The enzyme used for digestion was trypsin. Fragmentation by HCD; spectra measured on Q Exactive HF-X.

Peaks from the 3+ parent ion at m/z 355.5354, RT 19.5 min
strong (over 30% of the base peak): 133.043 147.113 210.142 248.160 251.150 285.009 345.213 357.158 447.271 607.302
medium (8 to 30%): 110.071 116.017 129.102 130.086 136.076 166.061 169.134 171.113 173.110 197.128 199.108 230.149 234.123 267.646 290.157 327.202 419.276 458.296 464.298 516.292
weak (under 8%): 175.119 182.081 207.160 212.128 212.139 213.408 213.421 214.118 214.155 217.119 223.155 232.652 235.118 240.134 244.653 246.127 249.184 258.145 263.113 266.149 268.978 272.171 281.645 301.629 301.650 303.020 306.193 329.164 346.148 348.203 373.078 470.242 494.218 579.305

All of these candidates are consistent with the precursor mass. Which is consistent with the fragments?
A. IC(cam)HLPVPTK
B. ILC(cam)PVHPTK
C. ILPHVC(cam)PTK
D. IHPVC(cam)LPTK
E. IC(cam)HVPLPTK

D (IHPVC(cam)LPTK). Matches among the b and y ions: 4 for A, 4 for B, 4 for C, 9 for D and 6 for E.

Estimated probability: 0.99
Fragment matches:
110.071 → imm(H)
129.102 → y1-H2O
130.086 → y1-NH3
133.043 → imm(C(cam))
147.113 → y1
169.134 → int PV-CO
171.113 → int PT-CO
173.110 → y3^2
197.128 → int PV
199.108 → int PT
223.155 → a2
230.149 → y2-H2O
235.118 → int HP
248.160 → y2
251.150 → b2
327.202 → y3-H2O
345.213 → y3
348.203 → b3
357.158 → int PVC(cam)
419.276 → a4
447.271 → b4
458.296 → y4
470.242 → int PVC(cam)L
494.218 → int HPVC(cam)
579.305 → a5
607.302 → b5